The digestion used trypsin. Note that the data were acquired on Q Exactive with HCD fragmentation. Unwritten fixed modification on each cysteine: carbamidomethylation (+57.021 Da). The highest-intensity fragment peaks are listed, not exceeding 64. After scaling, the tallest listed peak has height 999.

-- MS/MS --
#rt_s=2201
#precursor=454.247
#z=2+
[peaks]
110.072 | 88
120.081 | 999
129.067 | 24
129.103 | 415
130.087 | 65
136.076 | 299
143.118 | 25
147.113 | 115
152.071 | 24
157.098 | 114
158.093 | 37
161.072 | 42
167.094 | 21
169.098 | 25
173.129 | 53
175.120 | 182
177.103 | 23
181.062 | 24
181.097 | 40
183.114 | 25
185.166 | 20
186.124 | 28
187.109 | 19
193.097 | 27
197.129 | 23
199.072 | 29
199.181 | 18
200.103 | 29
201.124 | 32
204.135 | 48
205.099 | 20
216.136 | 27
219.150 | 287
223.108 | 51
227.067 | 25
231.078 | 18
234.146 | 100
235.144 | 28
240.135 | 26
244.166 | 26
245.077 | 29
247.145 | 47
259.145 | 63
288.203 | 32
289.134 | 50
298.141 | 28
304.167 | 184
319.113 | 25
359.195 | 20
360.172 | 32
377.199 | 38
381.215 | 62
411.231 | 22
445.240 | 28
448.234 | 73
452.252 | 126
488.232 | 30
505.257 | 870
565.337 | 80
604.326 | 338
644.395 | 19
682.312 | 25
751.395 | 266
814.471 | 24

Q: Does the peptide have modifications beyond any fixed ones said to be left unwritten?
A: Modifications to report: none.

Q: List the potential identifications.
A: GVFVGAAMR
Assignment confidence: high
Not ruled out: none

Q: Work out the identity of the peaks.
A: {"imm F": 120.081, "int(GA)": 129.067, "a2": 129.103, "b2": 157.098, "y1-NH3": 158.093, "y1": 175.120, "int(GAA)": 200.103, "int(VF-CO)": 219.150, "int(VF)": 247.145, "y2-NH3": 289.134, "b3": 304.167, "y3-NH3": 360.172, "y3": 377.199, "precursor-H2O 2+": 445.240, "y4": 448.234, "y5-NH3": 488.232, "y5": 505.257, "y6": 604.326, "y7": 751.395}

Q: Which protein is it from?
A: Phosphoenolpyruvate carboxykinase, cytosolic [GTP] (PCK1, P35558), residues 453 to 461.

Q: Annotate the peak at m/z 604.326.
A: The identity of the m/z 604.326 peak is y6: the last 6 residues (VGAAMR), charge 1+.